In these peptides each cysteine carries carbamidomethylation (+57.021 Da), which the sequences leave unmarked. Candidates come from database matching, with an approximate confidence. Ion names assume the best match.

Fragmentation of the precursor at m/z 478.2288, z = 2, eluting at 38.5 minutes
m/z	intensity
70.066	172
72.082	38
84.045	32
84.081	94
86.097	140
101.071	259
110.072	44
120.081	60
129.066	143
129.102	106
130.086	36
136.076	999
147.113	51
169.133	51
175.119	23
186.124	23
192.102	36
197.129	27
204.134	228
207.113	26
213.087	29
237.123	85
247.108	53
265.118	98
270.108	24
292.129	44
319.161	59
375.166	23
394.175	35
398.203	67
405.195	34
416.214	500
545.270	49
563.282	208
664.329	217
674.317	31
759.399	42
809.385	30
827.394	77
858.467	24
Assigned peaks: 70.07: imm(P), 84.08: imm(K-NH3), 101.07: a2, 120.08: imm(F), 129.07: b2, 129.10: y1-H2O, 130.09: y1-NH3, 136.08: imm(Y), 147.11: y1, 186.12: y2-H2O, 204.13: y2, 213.09: int. PD, 237.12: int. YT-CO, 247.11: int. YT-H2O, 265.12: int. YT, 270.11: int. PDG, 292.13: b3, 319.16: y3, 375.17: b4-H2O, 398.20: y4-H2O, 405.20: y7-H2O²⁺, 416.21: y4, 545.27: y5-H2O, 563.28: y5, 664.33: y6, 809.39: y7-H2O, 827.39: y7
Best hit: GAYTFPDGK - 99%
Modifications: none | Monoisotopic mass: 954.4447 Da | Share of listed intensity explained: 87% | Cleavages seen: 7 of 8 | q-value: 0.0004 | Precursor neutral mass: 954.443 Da | Order taken from the database: G1-A2

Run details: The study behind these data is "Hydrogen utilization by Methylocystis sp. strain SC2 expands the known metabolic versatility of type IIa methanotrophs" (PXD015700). The material is from Methylocystis hydrogenophila. Conditions of this sample: strain: SC2; material: cells. The sample was digested using trypsin. Acquired on Q Exactive.